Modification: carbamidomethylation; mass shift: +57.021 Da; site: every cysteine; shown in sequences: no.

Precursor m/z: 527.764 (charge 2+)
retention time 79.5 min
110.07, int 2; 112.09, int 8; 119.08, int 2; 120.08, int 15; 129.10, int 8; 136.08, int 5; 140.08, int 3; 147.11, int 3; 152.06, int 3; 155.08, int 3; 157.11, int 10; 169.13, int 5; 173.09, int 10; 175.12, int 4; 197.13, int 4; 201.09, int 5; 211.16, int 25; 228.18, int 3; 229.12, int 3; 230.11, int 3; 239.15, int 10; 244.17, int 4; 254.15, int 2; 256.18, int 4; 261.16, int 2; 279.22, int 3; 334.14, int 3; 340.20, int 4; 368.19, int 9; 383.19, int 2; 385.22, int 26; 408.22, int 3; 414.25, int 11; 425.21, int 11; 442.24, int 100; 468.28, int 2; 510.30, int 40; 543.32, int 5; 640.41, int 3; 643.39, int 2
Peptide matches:
* AEFDALFNK 90%
Mods: none | Calculated monoisotopic mass: 1053.5131 Da | Intensity explained: 13%
Fragment ions: imm F 120.08, y1-H2O 129.10, y1 147.11, a2 173.09, b2 201.09, y2 261.16, y3 408.22

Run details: Taxon: Cupriavidus metallidurans CH34. Recorded for this sample: medium: Tris-buffered mineral salt medium with sodium gluconate. Proteins were cut into peptides with trypsin. Instrument = Orbitrap Exploris 480; fragmentation = HCD.